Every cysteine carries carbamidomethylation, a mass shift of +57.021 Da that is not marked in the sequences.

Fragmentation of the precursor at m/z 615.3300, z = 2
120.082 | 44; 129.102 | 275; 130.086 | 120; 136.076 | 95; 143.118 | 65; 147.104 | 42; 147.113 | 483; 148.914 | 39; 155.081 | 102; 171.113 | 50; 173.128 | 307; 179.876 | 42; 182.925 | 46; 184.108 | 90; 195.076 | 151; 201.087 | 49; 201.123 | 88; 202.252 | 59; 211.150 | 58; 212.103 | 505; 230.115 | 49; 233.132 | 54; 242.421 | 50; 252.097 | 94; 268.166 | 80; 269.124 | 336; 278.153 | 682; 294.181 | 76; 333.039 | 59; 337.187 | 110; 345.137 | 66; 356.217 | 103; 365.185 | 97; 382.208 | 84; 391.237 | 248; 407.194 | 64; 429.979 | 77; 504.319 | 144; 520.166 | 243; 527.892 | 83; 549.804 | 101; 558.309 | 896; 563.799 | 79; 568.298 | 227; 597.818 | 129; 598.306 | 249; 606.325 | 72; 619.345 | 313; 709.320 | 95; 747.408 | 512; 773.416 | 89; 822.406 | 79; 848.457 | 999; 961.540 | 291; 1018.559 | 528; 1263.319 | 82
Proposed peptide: NPGLTQDIIMK [confident, 99%]
Mods: none; Calculated monoisotopic mass: 1228.6486 Da; Mass error: -2.5 ppm; Intensity explained: 73%; Source protein: Programmed cell death protein 10 (PDCD10, Q9BUL8); Organism: Homo sapiens; Residues whose order the peaks leave open: none
Peak annotations:
129.102: y1-H2O+
130.086: y1-NH3+
143.118: internal GL-CO
147.113: y1+
155.081: internal PG
171.113: internal GL
184.108: a2+
195.076: b2-NH3+
212.103: b2+
230.115: internal TQ
252.097: b3-NH3+
268.166: internal PGL
269.124: b3+
278.153: y2+
365.185: b4-NH3+
382.208: b4+
391.237: y3+
504.319: y4+
558.309: y10++
606.325: precursor-H2O++
619.345: y5+
709.320: b7-NH3+
747.408: y6+
822.406: b8-NH3+
848.457: y7+
961.540: y8+
1018.559: y9+

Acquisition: The specimen is from Homo sapiens. Frag. method: HCD.